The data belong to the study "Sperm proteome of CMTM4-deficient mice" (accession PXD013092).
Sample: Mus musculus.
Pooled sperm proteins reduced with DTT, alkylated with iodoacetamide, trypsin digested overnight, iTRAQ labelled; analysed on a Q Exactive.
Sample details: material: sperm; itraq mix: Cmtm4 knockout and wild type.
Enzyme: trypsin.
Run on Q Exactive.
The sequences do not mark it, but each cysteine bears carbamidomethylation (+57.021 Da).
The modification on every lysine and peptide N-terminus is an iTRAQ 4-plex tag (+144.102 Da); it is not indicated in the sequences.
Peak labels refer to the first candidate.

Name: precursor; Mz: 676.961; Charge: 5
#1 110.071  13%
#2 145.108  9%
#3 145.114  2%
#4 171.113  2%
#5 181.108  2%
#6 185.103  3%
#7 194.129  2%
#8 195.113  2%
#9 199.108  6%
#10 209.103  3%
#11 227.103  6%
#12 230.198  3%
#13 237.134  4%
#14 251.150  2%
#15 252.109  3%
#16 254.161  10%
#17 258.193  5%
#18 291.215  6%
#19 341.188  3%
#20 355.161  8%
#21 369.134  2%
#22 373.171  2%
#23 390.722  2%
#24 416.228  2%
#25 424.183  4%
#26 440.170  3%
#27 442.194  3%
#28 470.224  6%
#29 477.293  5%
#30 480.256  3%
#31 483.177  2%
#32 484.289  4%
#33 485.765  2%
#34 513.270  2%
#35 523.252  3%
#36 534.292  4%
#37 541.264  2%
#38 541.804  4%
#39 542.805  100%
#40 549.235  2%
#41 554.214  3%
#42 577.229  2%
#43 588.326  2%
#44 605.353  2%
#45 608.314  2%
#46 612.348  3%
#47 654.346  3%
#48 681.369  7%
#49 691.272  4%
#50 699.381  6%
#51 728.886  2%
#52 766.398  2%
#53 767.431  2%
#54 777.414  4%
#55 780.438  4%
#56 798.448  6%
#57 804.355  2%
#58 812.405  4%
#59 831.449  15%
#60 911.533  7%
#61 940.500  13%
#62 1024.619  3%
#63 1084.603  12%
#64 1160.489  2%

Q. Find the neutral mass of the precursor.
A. Result 3379.769 Da; calc: (m/z − 1.00728) × 5.

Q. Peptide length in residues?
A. The peptide is 27 residues long.

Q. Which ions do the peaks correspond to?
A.
ion	m/z
y1 +K	291.215
y2 +W	477.293
y3 +Q	605.353
y5 +PE	831.449
y5^2	416.228
y7 +PR	1084.603
y7^2	542.805
y11^2	728.886
y12^2 +P	777.414
b1 +I	258.193
b3 +PE	484.289
b4 +Q	612.348
b5 +S	699.381
b6 +V	798.448
b7 +L	911.533
b8 +L	1024.619
b20^3	766.398
y3-NH3	588.326
y6-NH3^2	485.765
y7-NH3^2	534.292
b5-H2O	681.369
b6-H2O	780.438
a1	230.198
int PT-CO	171.113
int HA-CO	181.108
int PT	199.108
int HA	209.103
int PE	227.103
int LH	251.150
int HN	252.109
int PR	254.161
int PEQ	355.161
int HAC	369.134
int TGVD	373.171
int HACA	440.170
int PEQS	442.194
int PTGVD	470.224
int PRPE	480.256
int CAHN	483.177
int PEQSV	541.264
int PRPEQ	608.314
int PEQSVL	654.346
imm H	110.071
whole tag	145.108

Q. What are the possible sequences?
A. {"IPEQSVLLLHACAHNPTGVDPRPEQWK": "99%"}

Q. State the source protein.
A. Aspartate aminotransferase, mitochondrial (Got2, P05202), residues 201 to 227.